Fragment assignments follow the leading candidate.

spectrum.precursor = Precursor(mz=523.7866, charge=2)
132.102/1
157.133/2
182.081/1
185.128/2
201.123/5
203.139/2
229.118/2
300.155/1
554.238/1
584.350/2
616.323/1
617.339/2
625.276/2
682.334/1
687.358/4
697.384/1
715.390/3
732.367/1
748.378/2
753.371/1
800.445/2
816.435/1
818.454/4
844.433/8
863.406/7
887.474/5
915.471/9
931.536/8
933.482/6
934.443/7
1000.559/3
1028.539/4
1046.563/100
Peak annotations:
| m/z | ion |
|---|---|
| 132.102 | y1 +L |
| 203.139 | y2 +A |
| 818.454 | y7 |
| 931.536 | y8 +L |
| 229.118 | b2 +DL |
| 300.155 | b3 +A |
| 584.350 | b5 +RK |
| 715.390 | b6 +M |
| 844.433 | b7 +E |
| 915.471 | b8 +A |
| 800.445 | y7-H2O |
| 697.384 | b6-H2O |
| 201.123 | a2 |
| 816.435 | a7 |
| 887.474 | a8 |
| 1046.563 | p |
Call: DLARKMEAL - 99%
PTMs: none
Calculated monoisotopic mass: 1045.5590 Da
Share of listed intensity explained: 76%
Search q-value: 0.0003
Protein: Regulator of telomere elongation helicase 1 (RTEL1, Q9NZ71)
Taxon: Homo sapiens
Further peaks fit a co-eluting peptide: IADMGHLKY (2+), giving y1 182.081, b2 185.128, y5 617.339, b6 625.276, y6 748.378, y7 863.406, y8 934.443

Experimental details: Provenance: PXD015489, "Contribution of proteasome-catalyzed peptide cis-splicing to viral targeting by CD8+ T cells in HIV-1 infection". The biological source of the sample is Homo sapiens. The study asks whether proteasome-catalyzed peptide cis-splicing generates HLA class I-bound HIV-1 epitopes on infected cells. HLA-I peptides were immunoprecipitated from HIV-1-infected and uninfected human cell lines (C8166 T cells and CD4.221 single HLA allele transfectants) and sequenced de novo by LC-MS/MS to find spliced viral peptides. The sample: strain: C8166; material: T cell line cells; treatment: uninfected; extract: HLA class I-bound peptides (W6/32 immunoprecipitation). Prep note: protease digestion skipped. MS used: Orbitrap Fusion Lumos.